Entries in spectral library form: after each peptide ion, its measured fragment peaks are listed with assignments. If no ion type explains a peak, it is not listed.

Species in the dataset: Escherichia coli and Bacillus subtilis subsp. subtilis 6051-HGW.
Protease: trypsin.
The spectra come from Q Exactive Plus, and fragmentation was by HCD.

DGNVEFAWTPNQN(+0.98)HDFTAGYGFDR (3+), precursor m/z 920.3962
269.087 : 15 [b(3)-H2O]
287.098 : 73 [b(3)]
340.163 : 14 [internal PNQ]
358.172 : 17 [a(4)]
386.167 : 26 [b(4)]
455.188 : 12 [internal PNQN(+0.98)]
494.238 : 15 [y(4)]
515.210 : 19 [b(5)]
714.318 : 23 [y(6)]
785.360 : 14 [y(7)]
821.853 : 13 [y(14)++]
861.366 : 22 [y(15)-H2O++]
870.373 : 80 [y(15)++]
870.874 : 100 [y(15)++ isotope]
886.414 : 17 [y(8)]
911.897 : 18 [y(16)-H2O++]
1014.447 : 16 [b(18)-H2O++]
1033.474 : 23 [y(9)]
1148.513 : 23 [y(10)]
1285.569 : 21 [y(11)]
1286.570 : 23 [y(11) isotope]
1400.584 : 22 [y(12)]
1739.722 : 19 [y(15)]
1740.736 : 32 [y(15) isotope]
Estimated confidence: strong
Other candidates: DGNVEFAWTPN(+0.98)QNHDFTAGYGFDR, very weak

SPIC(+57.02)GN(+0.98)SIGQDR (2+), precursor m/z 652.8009
101.071 : 27 [imm Q]
157.097 : 60 [a(2)]
175.119 : 16 [y(1)]
185.092 : 63 [b(2)]
475.224 : 19 [y(4)]
609.274 : 28 [y(11)++]
675.337 : 54 [y(6)]
790.365 : 22 [y(7)]
847.385 : 59 [y(8)]
1007.414 : 100 [y(9)]
Estimated confidence: very strong

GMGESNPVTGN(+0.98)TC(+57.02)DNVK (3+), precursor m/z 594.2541
147.112 : 9 [y(1)]
159.076 : 10 [internal TG]
161.074 : 40 [a(2)]
169.134 : 24 [internal PV-CO]
187.072 : 16 [internal GE]
189.069 : 20 [b(2)]
197.128 : 11 [internal PV]
274.104 : 5 [internal GES]
298.177 : 11 [internal PVT]
360.224 : 12 [y(3)]
475.251 : 8 [y(4)]
558.197 : 17 [b(6)-H2O]
559.183 : 26 [b(6)-NH3]
576.206 : 24 [b(6)]
603.279 : 8 [y(11)++]
635.284 : 21 [y(5)]
656.237 : 9 [b(7)-NH3]
673.257 : 16 [b(7)]
736.328 : 26 [y(6)]
851.359 : 14 [y(7)]
908.375 : 46 [y(8)]
991.413 : 15 [y(9)-H2O]
1009.425 : 100 [y(9)]
Estimated confidence: very strong

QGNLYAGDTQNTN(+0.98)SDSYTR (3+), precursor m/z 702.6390
175.119 : 20 [y(1)]
186.087 : 22 [b(2)]
216.099 : 22 [internal NT]
230.113 : 20 [internal TQ]
244.092 : 13 [internal AGD]
276.167 : 17 [y(2)]
283.104 : 67 [b(3)-NH3]
300.130 : 32 [b(3)]
344.156 : 14 [internal TQN]
395.204 : 13 [b(4)-H2O]
396.188 : 47 [b(4)-NH3]
413.216 : 18 [b(4)]
439.230 : 24 [y(3)]
526.262 : 56 [y(4)]
558.270 : 14 [b(5)-H2O]
559.253 : 29 [b(5)-NH3]
576.282 : 14 [b(5)]
630.291 : 19 [b(6)-NH3]
641.288 : 43 [y(5)]
728.322 : 66 [y(6)]
801.355 : 14 [b(8)-H2O]
843.347 : 100 [y(7)]
944.396 : 58 [y(8)]
1040.426 : 33 [y(9)-H2O]
1041.408 : 40 [y(9)-NH3]
1058.434 : 52 [y(9)]
Estimated confidence: very strong

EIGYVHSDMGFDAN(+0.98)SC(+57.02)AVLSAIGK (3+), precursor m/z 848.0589
186.123 : 17 [y(2)-H2O]
204.134 : 83 [y(2)]
215.139 : 97 [a(2)]
225.123 : 17 [b(2)-H2O]
243.134 : 20 [b(2)]
317.217 : 39 [y(3)]
320.123 : 25 [internal GFD]
388.255 : 34 [y(4)]
475.288 : 72 [y(5)]
588.372 : 100 [y(6)]
687.441 : 52 [y(7)]
758.477 : 63 [y(8)]
883.396 : 31 [b(8)-H2O]
918.507 : 78 [y(9)]
1005.541 : 34 [y(10)]
1014.437 : 22 [b(9)-H2O]
1032.446 : 18 [b(9)]
1071.453 : 59 [b(10)-H2O]
1089.470 : 25 [b(10)]
1120.565 : 83 [y(11)]
1191.600 : 21 [y(12)]
1218.530 : 20 [b(11)-H2O]
1236.539 : 17 [b(11)]
1306.626 : 20 [y(13)]
1333.546 : 27 [b(12)-H2O]
1351.562 : 36 [b(12)]
Estimated confidence: very strong